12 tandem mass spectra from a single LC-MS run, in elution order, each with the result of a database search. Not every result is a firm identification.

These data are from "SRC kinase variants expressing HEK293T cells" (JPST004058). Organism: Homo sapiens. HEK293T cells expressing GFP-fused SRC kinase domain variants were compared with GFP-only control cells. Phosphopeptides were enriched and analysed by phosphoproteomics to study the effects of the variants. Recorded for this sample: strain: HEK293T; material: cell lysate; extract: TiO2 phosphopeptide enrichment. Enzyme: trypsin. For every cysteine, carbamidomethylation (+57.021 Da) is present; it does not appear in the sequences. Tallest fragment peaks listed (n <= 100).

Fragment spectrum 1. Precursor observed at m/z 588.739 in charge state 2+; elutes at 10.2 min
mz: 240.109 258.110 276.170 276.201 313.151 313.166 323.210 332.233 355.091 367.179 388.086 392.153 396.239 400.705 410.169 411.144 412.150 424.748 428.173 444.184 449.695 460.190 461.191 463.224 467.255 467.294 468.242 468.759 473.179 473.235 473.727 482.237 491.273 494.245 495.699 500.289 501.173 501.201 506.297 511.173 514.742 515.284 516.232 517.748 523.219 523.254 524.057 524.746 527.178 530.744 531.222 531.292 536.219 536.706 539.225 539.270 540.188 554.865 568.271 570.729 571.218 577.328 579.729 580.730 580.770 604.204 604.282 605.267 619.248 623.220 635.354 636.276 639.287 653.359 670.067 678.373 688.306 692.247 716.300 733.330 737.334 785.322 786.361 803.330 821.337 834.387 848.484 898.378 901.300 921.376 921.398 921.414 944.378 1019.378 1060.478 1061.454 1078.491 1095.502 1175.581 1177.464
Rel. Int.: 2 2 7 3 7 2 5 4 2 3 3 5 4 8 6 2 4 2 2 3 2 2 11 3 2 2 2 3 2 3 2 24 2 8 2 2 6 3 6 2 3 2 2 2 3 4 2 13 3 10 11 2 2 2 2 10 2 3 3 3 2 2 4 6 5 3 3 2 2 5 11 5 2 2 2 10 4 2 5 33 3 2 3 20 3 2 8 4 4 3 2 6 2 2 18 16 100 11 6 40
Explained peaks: 276.170 -> y_2; 898.378 -> y_7; 449.695 -> y_7^2; 1061.454 -> y_8; 531.222 -> y_8^2; 901.300 -> b_7; 400.705 -> y_7-H3PO4^2; 482.237 -> y_8-H3PO4^2; 688.306 -> b_6-H3PO4; 803.330 -> b_7-H3PO4; 579.729 -> p-H2O^2
What it could be: {"DYPSS[Phospho]RDTR": 0.55, "DYPS[Phospho]SRDTR": 0.45}

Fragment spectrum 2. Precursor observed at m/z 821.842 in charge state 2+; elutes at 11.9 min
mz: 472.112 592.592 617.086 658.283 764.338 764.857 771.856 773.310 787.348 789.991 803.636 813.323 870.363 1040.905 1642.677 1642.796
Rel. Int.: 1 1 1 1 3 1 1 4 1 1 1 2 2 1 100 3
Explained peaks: 764.338 -> y_12^2; 658.283 -> b_5; 773.310 -> b_6; 870.363 -> b_7; 813.323 -> p-NH3^2; 1642.677 -> p
What it could be: {"DERQEDPY[Phospho]GPQTK": 0.80, "DERQEDPYGPQT[Phospho]K": 0.10}

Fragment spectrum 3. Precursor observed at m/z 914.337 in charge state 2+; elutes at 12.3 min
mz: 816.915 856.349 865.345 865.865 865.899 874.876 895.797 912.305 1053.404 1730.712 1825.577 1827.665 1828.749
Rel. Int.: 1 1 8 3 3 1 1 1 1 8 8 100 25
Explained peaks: 912.305 -> y_8; 1053.404 -> b_9; 865.345 -> p-H3PO4^2; 1827.665 -> p
What it could be: {"NDVDDEEVHGS[Phospho]SDDSK": 0.20, "NDVDDEEVHGSSDDS[Phospho]K": 0.20, "NDVDDEEVHGSS[Phospho]DDSK": 0.20}

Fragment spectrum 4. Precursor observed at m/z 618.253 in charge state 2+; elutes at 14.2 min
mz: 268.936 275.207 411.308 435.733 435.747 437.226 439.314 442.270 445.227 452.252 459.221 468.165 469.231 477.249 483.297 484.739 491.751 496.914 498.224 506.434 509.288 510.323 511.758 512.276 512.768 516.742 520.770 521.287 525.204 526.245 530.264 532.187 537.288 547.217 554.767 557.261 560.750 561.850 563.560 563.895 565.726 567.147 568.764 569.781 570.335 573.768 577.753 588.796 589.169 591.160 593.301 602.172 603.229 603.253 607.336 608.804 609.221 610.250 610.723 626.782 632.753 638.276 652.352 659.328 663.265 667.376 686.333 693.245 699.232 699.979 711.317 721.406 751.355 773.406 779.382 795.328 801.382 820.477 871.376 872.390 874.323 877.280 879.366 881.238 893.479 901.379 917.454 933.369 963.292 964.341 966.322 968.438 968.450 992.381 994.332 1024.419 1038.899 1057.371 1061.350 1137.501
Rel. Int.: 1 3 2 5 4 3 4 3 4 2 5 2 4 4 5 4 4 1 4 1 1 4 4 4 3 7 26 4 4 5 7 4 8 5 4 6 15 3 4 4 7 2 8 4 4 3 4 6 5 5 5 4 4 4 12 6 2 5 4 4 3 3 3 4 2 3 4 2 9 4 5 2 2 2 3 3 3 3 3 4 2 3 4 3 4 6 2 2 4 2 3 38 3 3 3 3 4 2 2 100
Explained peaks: 602.172 -> y_5; 699.232 -> y_6; 537.288 -> b_4; 565.726 -> b_9^2; 917.454 -> b_8-H3PO4; 459.221 -> b_8-H3PO4^2; 516.742 -> b_9-H3PO4^2; 509.288 -> a_4
What it could be: {"KKT[Phospho]VPS[Phospho]DVDS": 0.90}

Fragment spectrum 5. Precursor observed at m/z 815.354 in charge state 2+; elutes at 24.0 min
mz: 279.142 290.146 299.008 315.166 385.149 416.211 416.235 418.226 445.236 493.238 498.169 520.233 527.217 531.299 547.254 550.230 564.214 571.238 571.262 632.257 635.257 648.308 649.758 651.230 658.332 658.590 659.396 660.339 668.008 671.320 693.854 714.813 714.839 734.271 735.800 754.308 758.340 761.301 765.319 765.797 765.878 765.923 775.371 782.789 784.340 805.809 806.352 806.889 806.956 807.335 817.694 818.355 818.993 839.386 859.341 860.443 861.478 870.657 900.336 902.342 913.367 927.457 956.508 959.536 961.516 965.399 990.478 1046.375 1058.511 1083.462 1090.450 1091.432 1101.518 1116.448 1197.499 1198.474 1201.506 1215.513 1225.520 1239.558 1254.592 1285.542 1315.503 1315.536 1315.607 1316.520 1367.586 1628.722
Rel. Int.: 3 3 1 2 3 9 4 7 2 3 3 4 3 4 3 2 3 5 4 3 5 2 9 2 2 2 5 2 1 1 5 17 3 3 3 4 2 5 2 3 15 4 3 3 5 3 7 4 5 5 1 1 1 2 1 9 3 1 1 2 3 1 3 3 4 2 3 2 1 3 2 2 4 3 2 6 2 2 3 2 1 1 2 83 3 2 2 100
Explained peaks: 416.211 -> y_4; 547.254 -> y_5; 648.308 -> y_6; 1315.536 -> y_11; 714.813 -> y_12^2; 758.340 -> y_13^2; 315.166 -> b_3; 1083.462 -> b_9; 649.758 -> y_11-NH3^2; 806.352 -> p-H2O^2
What it could be: {"NSLPQY[Phospho]QATMPDGK": 0.85}

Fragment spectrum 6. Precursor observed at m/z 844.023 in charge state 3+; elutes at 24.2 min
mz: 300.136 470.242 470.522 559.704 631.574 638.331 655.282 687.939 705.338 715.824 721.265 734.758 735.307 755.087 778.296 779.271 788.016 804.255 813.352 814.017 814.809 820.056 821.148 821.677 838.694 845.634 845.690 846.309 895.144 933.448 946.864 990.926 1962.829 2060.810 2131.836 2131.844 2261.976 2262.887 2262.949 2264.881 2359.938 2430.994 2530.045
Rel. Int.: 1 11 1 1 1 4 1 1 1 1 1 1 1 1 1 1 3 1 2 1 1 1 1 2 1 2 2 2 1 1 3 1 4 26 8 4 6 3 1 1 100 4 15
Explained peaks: 946.864 -> y_17^2; 2060.810 -> y_19; 2131.844 -> y_20; 2262.887 -> y_21; 2359.938 -> y_22; 470.242 -> b_5; 638.331 -> b_7; 1962.829 -> y_19-H3PO4; 2261.976 -> y_22-H3PO4; 2530.045 -> p; 300.136 -> internal PMA
What it could be: {"AVPMAPAPAS[Phospho]PGSSNDSSARS[Phospho]QER": 0.10, "AVPMAPAPAS[Phospho]PGSSNDSS[Phospho]ARSQER": 0.05, "AVPMAPAPAS[Phospho]PGSSNDS[Phospho]SARSQER": 0.05, "AVPMAPAPAS[Phospho]PGS[Phospho]SNDSSARSQER": 0.05}

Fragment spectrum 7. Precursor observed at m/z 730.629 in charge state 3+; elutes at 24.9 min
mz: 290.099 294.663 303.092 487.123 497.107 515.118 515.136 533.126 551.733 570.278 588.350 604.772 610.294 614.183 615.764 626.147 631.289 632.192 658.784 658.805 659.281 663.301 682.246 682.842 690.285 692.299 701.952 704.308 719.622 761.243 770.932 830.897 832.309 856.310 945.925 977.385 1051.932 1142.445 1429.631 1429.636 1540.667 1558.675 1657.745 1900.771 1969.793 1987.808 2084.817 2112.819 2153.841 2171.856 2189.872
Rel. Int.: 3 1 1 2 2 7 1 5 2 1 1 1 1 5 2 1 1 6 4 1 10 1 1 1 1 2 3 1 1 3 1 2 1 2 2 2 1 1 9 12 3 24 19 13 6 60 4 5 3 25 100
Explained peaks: 658.784 -> y_9^2; 1429.636 -> y_10; 1558.675 -> y_11; 1657.745 -> y_12; 1900.771 -> y_13; 1987.808 -> y_14; 1051.932 -> y_15^2; 290.099 -> b_3; 533.126 -> b_4; 632.192 -> b_5; 761.243 -> b_6; 570.278 -> y_4-NH3; 1540.667 -> y_11-H2O; 1969.793 -> y_14-H2O; 2084.817 -> y_15-H2O; 515.118 -> b_4-H2O; 614.183 -> b_5-H2O; 856.310 -> b_7-H2O; 2189.872 -> p
What it could be: {"SDSY[Phospho]VELSQY[Phospho]RDQHFR": 0.90}

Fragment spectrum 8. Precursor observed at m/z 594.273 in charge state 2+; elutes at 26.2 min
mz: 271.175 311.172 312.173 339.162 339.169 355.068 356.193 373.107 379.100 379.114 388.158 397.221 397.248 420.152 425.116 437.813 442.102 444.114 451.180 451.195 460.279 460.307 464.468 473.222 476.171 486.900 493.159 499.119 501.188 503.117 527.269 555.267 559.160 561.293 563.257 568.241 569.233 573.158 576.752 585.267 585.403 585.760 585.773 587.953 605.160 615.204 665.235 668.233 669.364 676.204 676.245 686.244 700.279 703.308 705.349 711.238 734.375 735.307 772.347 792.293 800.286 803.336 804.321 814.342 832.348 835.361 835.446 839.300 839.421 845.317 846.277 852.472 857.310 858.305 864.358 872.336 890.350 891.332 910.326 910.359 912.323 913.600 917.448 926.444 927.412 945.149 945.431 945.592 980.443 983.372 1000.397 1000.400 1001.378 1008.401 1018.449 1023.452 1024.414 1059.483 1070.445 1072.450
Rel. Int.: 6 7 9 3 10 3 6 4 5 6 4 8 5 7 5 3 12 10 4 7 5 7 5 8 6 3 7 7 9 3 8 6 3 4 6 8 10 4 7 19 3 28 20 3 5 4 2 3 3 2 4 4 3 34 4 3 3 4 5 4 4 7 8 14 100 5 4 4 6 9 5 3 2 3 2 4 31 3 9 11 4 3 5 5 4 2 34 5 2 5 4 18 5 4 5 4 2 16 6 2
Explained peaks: 460.279 -> y_4; 703.308 -> y_5; 832.348 -> y_6; 945.431 -> y_7; 473.222 -> y_7^2; 1059.483 -> y_8; 356.193 -> b_3; 857.310 -> b_6; 814.342 -> y_6-H2O; 927.412 -> y_7-H2O; 339.169 -> b_3-NH3; 711.238 -> b_5-NH3; 839.300 -> b_6-H2O; 910.326 -> b_7-H2O; 1024.414 -> b_8-NH3; 585.267 -> p-H2O^2; 585.760 -> p-NH3^2; 573.158 -> internal EY[Phospho]EA; 615.204 -> internal IEY[Phospho]E; 585.773 -> p-H2O^2 isotope
What it could be: {"QNIEY[Phospho]EALK": 0.99}

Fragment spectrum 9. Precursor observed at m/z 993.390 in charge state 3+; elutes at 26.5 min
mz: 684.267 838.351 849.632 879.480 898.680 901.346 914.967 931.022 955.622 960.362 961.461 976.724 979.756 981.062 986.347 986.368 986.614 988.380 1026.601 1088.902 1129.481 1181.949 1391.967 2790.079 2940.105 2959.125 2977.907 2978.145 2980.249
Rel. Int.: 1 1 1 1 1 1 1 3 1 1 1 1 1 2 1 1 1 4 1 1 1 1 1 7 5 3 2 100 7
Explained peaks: 1181.949 -> y_21^2; 2790.079 -> y_26; 960.362 -> y_8-H2O; 2978.145 -> p
What it could be: {"TSPSDGAMANYESTEVMGDGESAHDS[Phospho]PR": 0.40, "TSPSDGAMANYESTEVMGDGES[Phospho]AHDSPR": 0.10, "TSPSDGAMANY[Phospho]ESTEVMGDGESAHDSPR": 0.05}

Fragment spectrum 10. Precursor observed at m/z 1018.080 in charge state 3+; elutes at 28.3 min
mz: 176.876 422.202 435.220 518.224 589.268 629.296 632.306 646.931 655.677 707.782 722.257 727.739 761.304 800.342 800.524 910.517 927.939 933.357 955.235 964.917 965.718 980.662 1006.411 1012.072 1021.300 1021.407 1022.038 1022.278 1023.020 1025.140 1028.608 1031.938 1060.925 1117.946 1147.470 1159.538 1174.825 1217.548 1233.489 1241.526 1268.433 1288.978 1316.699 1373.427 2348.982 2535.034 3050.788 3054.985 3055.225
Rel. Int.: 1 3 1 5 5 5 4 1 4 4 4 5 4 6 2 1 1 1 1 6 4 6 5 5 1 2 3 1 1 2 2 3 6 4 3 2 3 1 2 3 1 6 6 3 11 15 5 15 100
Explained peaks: 1031.938 -> y_16^2; 1117.946 -> y_18^2; 2535.034 -> y_22; 518.224 -> b_5; 589.268 -> b_6; 761.304 -> b_8; 933.357 -> b_10; 1012.072 -> p-H2O^3
What it could be: {"GTDMLADGGDGGEFDREDEDPEY[Phospho]KPTR": 0.55}

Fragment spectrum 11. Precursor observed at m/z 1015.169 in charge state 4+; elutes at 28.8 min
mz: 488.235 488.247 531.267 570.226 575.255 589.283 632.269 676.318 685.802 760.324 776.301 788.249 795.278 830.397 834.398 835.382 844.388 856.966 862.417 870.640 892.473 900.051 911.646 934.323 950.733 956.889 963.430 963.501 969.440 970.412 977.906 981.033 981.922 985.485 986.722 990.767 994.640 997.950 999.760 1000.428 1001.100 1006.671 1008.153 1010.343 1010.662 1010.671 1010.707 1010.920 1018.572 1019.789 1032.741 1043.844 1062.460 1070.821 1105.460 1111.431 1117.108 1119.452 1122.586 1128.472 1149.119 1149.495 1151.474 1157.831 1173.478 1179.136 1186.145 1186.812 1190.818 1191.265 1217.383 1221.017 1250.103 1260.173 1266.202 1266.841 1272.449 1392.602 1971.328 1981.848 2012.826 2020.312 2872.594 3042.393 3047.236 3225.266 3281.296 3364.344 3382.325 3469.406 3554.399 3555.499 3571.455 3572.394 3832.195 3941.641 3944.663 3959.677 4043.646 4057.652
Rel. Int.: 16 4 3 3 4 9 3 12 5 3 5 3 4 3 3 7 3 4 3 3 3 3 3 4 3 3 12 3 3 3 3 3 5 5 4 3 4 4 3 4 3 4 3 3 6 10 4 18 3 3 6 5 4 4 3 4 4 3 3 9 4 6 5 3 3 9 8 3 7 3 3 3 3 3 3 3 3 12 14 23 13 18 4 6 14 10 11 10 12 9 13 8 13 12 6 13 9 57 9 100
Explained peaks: 488.235 -> y_4; 589.283 -> y_5; 676.318 -> y_6; 834.398 -> y_8; 963.430 -> y_9; 1149.495 -> y_11; 575.255 -> y_11^2; 632.269 -> y_12^2; 760.324 -> y_14^2; 1111.431 -> b_18^2; 970.412 -> b_24^3; 3281.296 -> b_28; 3382.325 -> b_29; 3469.406 -> b_30; 1190.818 -> b_31^3; 1266.202 -> b_33^3; 1062.460 -> b_18-H3PO4^2; 1221.017 -> b_21-H3PO4^2; 3364.344 -> b_29-H2O; 1010.662 -> p-H2O^4; 1010.920 -> p-NH3^4; 4057.652 -> p
What it could be: {"KDDENIPMET[Phospho]EETHLEETTESQQNGEEGTSTPEDK": 0.35, "KDDENIPMETEET[Phospho]HLEETTESQQNGEEGTSTPEDK": 0.25, "KDDENIPMETEETHLEET[Phospho]TESQQNGEEGTSTPEDK": 0.20, "KDDENIPMETEETHLEETTES[Phospho]QQNGEEGTSTPEDK": 0.05}

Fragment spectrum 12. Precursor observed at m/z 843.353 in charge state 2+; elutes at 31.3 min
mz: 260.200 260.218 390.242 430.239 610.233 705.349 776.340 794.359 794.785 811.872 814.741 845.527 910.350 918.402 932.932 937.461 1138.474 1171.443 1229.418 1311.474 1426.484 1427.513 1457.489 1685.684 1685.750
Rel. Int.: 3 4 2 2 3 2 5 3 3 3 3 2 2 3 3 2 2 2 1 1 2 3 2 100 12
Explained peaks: 260.200 -> y_2; 910.350 -> y_6; 776.340 -> b_6; 1311.474 -> b_9; 1426.484 -> b_10; 794.359 -> p-H3PO4^2; 1685.684 -> p
What it could be: {"FERPMDY[Phospho]YEDLK": 0.60, "FERPMDYY[Phospho]EDLK": 0.25}